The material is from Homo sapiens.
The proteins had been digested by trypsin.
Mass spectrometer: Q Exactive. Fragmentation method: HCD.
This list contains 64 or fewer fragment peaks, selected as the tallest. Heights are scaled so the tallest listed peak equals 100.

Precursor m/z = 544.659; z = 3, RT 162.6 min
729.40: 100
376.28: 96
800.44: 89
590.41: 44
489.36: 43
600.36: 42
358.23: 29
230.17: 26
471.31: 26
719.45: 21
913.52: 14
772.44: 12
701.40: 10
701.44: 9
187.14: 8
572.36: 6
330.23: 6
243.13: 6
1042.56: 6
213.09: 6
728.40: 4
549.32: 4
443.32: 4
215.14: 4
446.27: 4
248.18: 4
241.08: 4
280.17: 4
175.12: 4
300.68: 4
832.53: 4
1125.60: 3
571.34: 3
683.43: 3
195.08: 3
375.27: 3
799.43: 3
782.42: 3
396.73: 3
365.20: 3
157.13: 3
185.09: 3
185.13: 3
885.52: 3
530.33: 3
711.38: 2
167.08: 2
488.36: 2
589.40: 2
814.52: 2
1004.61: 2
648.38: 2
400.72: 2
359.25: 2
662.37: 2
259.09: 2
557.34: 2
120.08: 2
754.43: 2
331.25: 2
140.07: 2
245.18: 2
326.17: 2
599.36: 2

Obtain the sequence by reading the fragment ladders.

Precursor neutral mass is 1630.955 Da (m/z 544.659, charge state 3+).

Reading from the C-terminal end, the y series starts at water plus a proton (19.018):
y1 376.28: +357.26 = K(+229.16)
y2 489.36: +113.08 = L/I
y3 590.41: +101.05 = T
y4 719.45: +129.04 = E
y5 832.53: +113.08 = L/I
From the last y ion up to MH+: 799.43 = a gap that this step does not resolve

b-ion series, N-terminus onward, starting at 1.007 (a proton):
b1 358.23: +357.22 = Q with the terminal +229.16
b2 471.31: +113.08 = L/I
b3 600.36: +129.05 = E
b4 729.40: +129.04 = E
b5 800.44: +71.04 = A
b6 913.52: +113.08 = L/I
b7 1042.56: +129.04 = E
Step from the final b ion to the whole peptide (MH+ - H2O): 571.39 = a gap that this step does not resolve

Result: [TMT6plex]-QLEEALETLK[TMT6plex], 1630.955 Da (calculated). These steps cannot tell L from I.

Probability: 99%
Fragment annotation: 729.40: b4 | 376.28: y1 | 800.44: b5 | 590.41: y3 | 489.36: y2 | 600.36: b3 | 358.23: b1 | 230.17: whole tag | 471.31: b2 | 719.45: y4 | 913.52: b6 | 772.44: a5 | 701.40: a4 | 701.44: y4-18 | 187.14: internal-TL-28 | 572.36: a3 | 330.23: a1 | 243.13: internal-LE | 1042.56: b7 | 443.32: a2 | 215.14: internal-TL | 241.08: internal-EE-18 | 832.53: y5 | 1125.60: b8-18 | 782.42: b5-18 | 157.13: internal-AL-28 | 185.13: internal-AL | 885.52: a6 | 711.38: b4-18 | 814.52: y5-18 | 359.25: y1-17 | 259.09: internal-EE | 245.18: y2^2